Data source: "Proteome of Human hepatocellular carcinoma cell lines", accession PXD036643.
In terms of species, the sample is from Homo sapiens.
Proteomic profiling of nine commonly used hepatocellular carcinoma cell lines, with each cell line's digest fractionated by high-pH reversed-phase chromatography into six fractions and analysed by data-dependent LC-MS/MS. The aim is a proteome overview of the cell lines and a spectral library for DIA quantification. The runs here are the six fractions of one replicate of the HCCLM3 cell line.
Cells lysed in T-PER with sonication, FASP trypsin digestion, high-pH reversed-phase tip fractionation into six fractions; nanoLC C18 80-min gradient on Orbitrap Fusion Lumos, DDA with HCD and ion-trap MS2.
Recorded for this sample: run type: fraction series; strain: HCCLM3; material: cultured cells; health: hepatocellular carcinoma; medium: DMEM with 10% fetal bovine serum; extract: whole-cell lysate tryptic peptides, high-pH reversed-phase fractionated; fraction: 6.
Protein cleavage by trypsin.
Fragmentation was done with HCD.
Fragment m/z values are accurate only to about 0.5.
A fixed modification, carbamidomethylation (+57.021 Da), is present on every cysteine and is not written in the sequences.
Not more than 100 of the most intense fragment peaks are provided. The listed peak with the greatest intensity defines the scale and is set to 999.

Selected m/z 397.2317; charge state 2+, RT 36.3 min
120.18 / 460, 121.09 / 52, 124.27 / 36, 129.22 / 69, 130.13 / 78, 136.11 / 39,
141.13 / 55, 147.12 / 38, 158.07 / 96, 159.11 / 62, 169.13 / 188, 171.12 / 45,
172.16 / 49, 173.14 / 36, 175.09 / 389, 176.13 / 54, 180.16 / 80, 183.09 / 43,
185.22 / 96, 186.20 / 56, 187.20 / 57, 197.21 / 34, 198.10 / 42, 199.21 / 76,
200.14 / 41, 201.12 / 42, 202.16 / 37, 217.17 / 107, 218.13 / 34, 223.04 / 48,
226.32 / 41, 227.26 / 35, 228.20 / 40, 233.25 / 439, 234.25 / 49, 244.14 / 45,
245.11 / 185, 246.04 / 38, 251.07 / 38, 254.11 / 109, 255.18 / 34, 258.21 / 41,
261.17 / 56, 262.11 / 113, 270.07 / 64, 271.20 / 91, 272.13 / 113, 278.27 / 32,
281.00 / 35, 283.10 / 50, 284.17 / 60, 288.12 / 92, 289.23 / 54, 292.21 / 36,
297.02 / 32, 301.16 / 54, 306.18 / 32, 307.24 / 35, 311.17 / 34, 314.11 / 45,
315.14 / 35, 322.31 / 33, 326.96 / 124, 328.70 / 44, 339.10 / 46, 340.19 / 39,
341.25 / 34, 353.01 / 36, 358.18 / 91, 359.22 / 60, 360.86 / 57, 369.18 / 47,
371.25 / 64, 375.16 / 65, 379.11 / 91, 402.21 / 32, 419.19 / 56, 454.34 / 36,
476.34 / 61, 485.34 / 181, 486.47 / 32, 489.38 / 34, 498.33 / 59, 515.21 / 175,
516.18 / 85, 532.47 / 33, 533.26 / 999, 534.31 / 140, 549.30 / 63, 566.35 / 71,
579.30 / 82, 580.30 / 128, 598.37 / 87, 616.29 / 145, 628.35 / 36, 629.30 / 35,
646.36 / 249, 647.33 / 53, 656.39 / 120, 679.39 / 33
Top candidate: FLGTLSR
Conf.: very high
Lower-ranked matches: none in contention
PTMs: none | Chemical formula: C36H60N10O10 | Precursor error: -0.7 ppm | Share of listed intensity explained: 37% | Bond coverage: 6 of 6 | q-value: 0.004 | Protein match: Ras-responsive element-binding protein 1 (RREB1, Q92766) | Position in protein: 1404-1410 | Neutral mass: 792.449 Da
Peaks accounted for: 175.09 y1; 262.11 y2; 375.16 y3; 476.34 y4; 533.26 y5; 646.36 y6; 261.17 b2; 419.19 b4; 158.07 y1-NH3; 245.11 y2-NH3; 358.18 y3-NH3; 233.25 a2; 515.21 y5-H2O or b5-NH3; 534.31 y5 isotope; 647.33 y6 isotope